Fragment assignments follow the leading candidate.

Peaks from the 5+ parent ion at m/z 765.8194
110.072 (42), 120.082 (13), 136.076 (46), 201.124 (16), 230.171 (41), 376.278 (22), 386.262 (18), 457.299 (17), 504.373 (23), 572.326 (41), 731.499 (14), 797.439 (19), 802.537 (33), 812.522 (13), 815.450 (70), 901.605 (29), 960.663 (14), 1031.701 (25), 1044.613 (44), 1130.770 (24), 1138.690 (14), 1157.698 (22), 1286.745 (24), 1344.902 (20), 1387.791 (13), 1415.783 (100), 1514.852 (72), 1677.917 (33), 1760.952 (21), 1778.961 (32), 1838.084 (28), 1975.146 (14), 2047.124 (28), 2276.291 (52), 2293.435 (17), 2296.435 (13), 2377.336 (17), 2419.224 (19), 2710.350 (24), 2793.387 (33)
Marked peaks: y1 +K[TMT6plex] (376.278) | y4 +NIK[TMT6plex] (960.663) | y5 +A (1031.701) | y6 +V (1130.770) | y8 +TI (1344.902) | y12 (1838.084) | y13 +H (1975.146) | y16 +PFG (2276.291) | y17 +T (2377.336) | b6 (815.450) | b6-H2O (797.439) | Imm-H (110.072) | Imm-F (120.082) | Imm-Y (136.076) | intact tag (230.171)
Peptide candidates: {"GVADK[TMT6plex]DIEEVYTPFGHSDYQTIVANIK[TMT6plex]K[TMT6plex]": 0.90}
Formula: C165[13C]12H277N38[15N]3O52; Theoretical neutral mass: 3824.0605 Da; Explained intensity: 39%; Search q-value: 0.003; Precursor neutral mass: 3824.061 Da

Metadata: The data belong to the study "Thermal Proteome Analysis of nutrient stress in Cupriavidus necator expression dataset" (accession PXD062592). The biological material was derived from Cupriavidus necator H16. Recorded for this sample: strain: H16; material: cells. Digestion: trypsin. The instrument in this experiment was Q Exactive. The peak lists were processed by MaxQuant, which moves fragments of known charge to their 1+ m/z.